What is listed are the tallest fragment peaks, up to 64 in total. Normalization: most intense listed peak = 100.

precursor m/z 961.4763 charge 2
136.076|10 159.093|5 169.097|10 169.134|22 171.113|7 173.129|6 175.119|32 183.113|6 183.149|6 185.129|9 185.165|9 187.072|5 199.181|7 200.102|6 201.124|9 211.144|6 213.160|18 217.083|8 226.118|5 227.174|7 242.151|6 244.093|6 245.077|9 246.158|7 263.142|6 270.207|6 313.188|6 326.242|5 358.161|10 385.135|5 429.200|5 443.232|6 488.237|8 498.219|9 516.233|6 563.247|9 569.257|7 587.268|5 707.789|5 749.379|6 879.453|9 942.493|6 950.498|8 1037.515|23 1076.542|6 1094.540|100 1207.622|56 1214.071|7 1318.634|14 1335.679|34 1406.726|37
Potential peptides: {"GTDELAQLGSAFNQMLAR": "99%"}
Chemical formula: C81H132N24O28S
Theoretical neutral mass: 1920.9364 Da
Intensity explained: 69%
Backbone bonds with an ion: 9 of 17
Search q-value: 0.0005
From protein: diguanylate cyclase (MXAN_2997, Q1D817)
Residues the ladder does not order: G1-L5, F12-L16
Peak identities:
136.076|10[?] 159.093|5[?] 169.097|10[?] 169.134|22[?] 171.113|7[LG internal] 173.129|6[?] 175.119|32[y1] 183.113|6[?] 183.149|6[?] 185.129|9[LA internal] 185.165|9[?] 187.072|5[?] 199.181|7[?] 200.102|6[AQ internal] 201.124|9[?] 211.144|6[?] 213.160|18[?] 217.083|8[TD internal] 226.118|5[?] 227.174|7[?] 242.151|6[QL internal] 244.093|6[?] 245.077|9[DE internal] 246.158|7[y2] 263.142|6[?] 270.207|6[?] 313.188|6[LAQ internal] 326.242|5[?] 358.161|10[DEL internal] 385.135|5[b4-H2O] 429.200|5[DELA internal] 443.232|6[?] 488.237|8[a5] 498.219|9[b5-H2O] 516.233|6[b5] 563.247|9[?] 569.257|7[b6-H2O] 587.268|5[b6] 707.789|5[?] 749.379|6[?] 879.453|9[y7] 942.493|6[?] 950.498|8[y8] 1037.515|23[y9] 1076.542|6[y10-H2O] 1094.540|100[y10] 1207.622|56[y11] 1214.071|7[?] 1318.634|14[y12-NH3] 1335.679|34[y12] 1406.726|37[y13]

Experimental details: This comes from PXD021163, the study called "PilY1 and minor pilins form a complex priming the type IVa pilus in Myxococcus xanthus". The analysed material came from Myxococcus xanthus DK 1622. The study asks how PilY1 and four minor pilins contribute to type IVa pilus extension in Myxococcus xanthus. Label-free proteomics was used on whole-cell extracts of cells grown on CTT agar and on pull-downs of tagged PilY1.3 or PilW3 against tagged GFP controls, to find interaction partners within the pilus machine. The sample was digested using trypsin. MS/MS acquired on Q Exactive.